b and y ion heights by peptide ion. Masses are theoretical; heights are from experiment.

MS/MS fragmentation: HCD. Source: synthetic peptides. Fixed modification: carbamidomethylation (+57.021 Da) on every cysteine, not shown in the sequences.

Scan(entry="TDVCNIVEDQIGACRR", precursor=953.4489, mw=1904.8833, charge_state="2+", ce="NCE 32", mz_array=[175.119,217.082,476.181,488.243,590.224,703.308,715.862,795.877,845.412,860.452,902.925,931.419,975.479,1203.590], intensity_array=[8,6,4,5,3,11,4,8,100,25,4,16,4,4], annotation=["y1","b2","b4","y8^2+","b5","b6","y12^2+","y13^2+","y14^2+","y7","y15^2+","b8","y8","y10"])

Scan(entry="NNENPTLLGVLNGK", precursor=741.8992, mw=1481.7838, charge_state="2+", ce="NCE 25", mz_array=[147.113,204.134,229.093,318.177,358.136,431.261,472.179,506.314,530.330,563.335,587.351,684.878,700.435,783.363,813.519,896.447,914.567,1011.620,1052.537,1125.663,1165.621,1254.705], intensity_array=[4,8,44,12,34,19,27,8,6,4,38,2,30,4,11,5,6,100,3,43,2,16], annotation=["y1","y2","b2","y3","b3","y4","b4","y10^2+","y5","y11^2+","y6","y13^2+","y7","b7","y8","b8","y9","y10","b10","y11","b11","y12"])

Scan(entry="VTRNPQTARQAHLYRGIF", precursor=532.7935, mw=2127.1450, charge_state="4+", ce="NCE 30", mz_array=[166.086,201.123,284.664,348.693,357.224,384.724,453.253,454.245,471.267,512.786,553.302,576.815,598.327,612.334,617.335,643.350,655.029,655.356,666.370,677.033,680.863,716.894,768.440,780.923,829.450], intensity_array=[100,19,6,6,6,6,10,29,32,6,13,16,42,81,19,19,16,87,13,74,58,48,52,6,6], annotation=["y1","b2","b5^2+","b6^2+","b3","y6^2+","y7^2+","b12^3+","b4","b9^2+","y14^3+","b10^2+","b15^3+","b11^2+","b16^3+","y16^3+","b17^3+","y5","y11^2+","y17^3+","b12^2+","y12^2+","y6","y13^2+","y14^2+"])

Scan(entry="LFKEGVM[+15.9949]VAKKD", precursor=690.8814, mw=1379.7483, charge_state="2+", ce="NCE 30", mz_array=[261.160,262.140,389.255,390.235,461.272,518.297,560.340,560.805,624.363,634.339,674.387,707.376,806.444,863.466,920.491,991.528,992.508,1119.623,1120.603], intensity_array=[13,47,5,24,11,29,5,100,45,37,13,13,5,29,5,8,47,8,29], annotation=["b2","y2","b3","y3","y4","b4","y5","y10^2+","b11^2+","y11^2+","b6","y6","y7","y8","b8","b9","y9","b10","y10"])

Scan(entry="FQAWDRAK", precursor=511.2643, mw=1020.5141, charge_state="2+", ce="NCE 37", mz_array=[147.113,218.150,276.134,338.182,347.171,373.701,374.251,437.730,489.278,675.357,746.394,874.453], intensity_array=[4,1,31,2,7,1,22,1,14,33,100,9], annotation=["y1","y2","b2","y5^2+","b3","y6^2+","y3","y7^2+","y4","y5","y6","y7"])

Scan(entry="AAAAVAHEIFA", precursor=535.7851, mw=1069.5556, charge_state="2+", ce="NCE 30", mz_array=[143.081,214.119,237.123,285.156,361.185,384.224,455.261,592.320,616.309,687.346,721.363,786.414,834.447,857.452,928.489,981.515,999.526], intensity_array=[65,45,97,23,12,8,5,10,10,13,85,12,100,17,20,11,3], annotation=["b2","b3","y2","b4","b8^2+","b5","b6","b7","y5","y6","b8","y7","b9","y8","y9","b10","y10"])

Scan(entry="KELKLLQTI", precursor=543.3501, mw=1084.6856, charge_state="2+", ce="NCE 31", mz_array=[132.102,233.150,258.145,361.208,363.250,371.229,427.279,474.292,477.803,499.324,587.376,612.408,715.471,725.492,828.555,853.551,954.598,957.598], intensity_array=[35,100,10,13,7,35,8,3,22,22,5,20,18,35,40,55,15,38], annotation=["y1","y2","b2","y3","b6^2+","b3","b7^2+","y4","b8^2+","b4","y5","b5","y6","b6","y7","b7","b8","y8"])

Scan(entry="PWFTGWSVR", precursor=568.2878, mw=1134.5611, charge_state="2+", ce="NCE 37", mz_array=[175.119,274.187,284.139,361.219,431.208,547.299,604.320,705.368,852.436,1038.516], intensity_array=[14,2,38,5,3,4,19,45,100,46], annotation=["y1","y2","b2","y3","b3","y4","y5","y6","y7","y8"])

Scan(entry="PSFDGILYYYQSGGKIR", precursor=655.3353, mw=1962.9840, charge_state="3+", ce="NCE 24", mz_array=[175.119,185.092,288.203,309.190,332.160,373.219,447.187,454.751,473.319,504.209,530.341,536.283,617.293,617.373,617.814,674.356,730.377,730.898,745.432,759.409,816.923,890.457,893.440,895.443,908.495,933.973,1056.504,1071.558,1219.567,1234.621,1347.706], intensity_array=[9,47,5,11,8,7,26,17,3,6,22,24,14,48,26,43,28,10,43,47,41,100,30,5,35,94,18,19,6,10,8], annotation=["y1","b2","y2","y6^2+","b3","y7^2+","b4","y8^2+","y4","b5","y5","y9^2+","b6","y6","y10^2+","y11^2+","b7","y12^2+","y7","y13^2+","y14^2+","y15^2+","b8","b16^2+","y8","y16^2+","b9","y9","b10","y10","y11"])

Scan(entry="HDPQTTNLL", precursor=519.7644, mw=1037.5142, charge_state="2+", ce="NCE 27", mz_array=[132.102,245.186,253.093,290.130,340.654,359.229,397.675,454.217,460.277,478.204,579.252,680.300,794.343,907.427], intensity_array=[14,18,12,5,2,3,8,48,1,18,18,9,100,27], annotation=["y1","y2","b2","b5^2+","b6^2+","y3","b7^2+","b8^2+","y4","b4","b5","b6","b7","b8"])

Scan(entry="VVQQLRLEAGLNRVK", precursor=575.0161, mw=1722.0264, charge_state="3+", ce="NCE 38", mz_array=[147.113,199.144,246.181,327.203,343.719,379.238,402.282,516.325,578.352,629.409,634.893,686.431,698.923,724.446,739.434,757.468,762.952,812.486,886.510,999.595], intensity_array=[7,15,2,3,2,3,2,7,7,4,20,11,56,2,2,16,100,30,5,6], annotation=["y1","b2","y2","b3","y6^2+","y7^2+","y3","y4","y10^2+","y5","y11^2+","y6","y12^2+","b6","b13^2+","y7","y13^2+","y14^2+","y8","y9"])